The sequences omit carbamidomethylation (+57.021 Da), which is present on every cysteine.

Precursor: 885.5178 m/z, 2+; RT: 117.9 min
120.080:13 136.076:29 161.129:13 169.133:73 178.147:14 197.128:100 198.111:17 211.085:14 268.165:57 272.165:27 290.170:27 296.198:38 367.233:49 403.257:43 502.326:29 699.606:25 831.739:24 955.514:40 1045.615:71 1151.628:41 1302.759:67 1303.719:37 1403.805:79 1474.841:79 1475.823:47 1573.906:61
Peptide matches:
- VPVATGSLTELTVVLE[Methyl]K	0.75
- VPVATGSLTELTVVLEK[Methyl]	0.15
Marked peaks for the leading candidate: 290.170 is y2 +E[Methyl]K, 403.257 is y3 +L, 502.326 is y4 +V, 1045.615 is y9, 1302.759 is y12 +GSL, 1403.805 is y13 +T, 1474.841 is y14 +A, 1573.906 is y15 +V, 197.128 is b2 +VP, 296.198 is b3 +V, 367.233 is b4 +A, 955.514 is b10, 272.165 is y2-H2O, 1151.628 is b12-H2O, 169.133 is a2, 268.165 is int(PVA)

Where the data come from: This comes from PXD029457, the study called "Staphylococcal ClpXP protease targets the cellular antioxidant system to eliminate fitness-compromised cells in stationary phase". The sample was obtained from Staphylococcus aureus. Proteins were digested with trypsin. Instrument: Orbitrap Fusion Lumos.